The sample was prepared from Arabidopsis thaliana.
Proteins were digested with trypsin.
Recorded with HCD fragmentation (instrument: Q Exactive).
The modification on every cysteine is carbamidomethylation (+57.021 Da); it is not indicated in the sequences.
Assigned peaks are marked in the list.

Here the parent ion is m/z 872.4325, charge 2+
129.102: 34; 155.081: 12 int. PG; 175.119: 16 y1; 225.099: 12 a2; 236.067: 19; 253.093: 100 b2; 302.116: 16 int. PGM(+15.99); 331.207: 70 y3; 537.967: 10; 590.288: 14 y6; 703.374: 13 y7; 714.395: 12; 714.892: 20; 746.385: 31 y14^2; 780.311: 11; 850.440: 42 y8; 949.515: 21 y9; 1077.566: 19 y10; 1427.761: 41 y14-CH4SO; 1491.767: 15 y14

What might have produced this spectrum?
DHPGM(+15.99)IQVFLGSDGVR
Probability: 90%

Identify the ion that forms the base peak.
You are looking at b2 at m/z 253.093, which corresponds to the first 2 residues (DH), charge 1+.

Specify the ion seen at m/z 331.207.
The ion y3 gives the peak at m/z 331.207; it corresponds to the last 3 residues (GVR), charge 1+.

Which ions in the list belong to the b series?
b2.

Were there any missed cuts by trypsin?
Zero.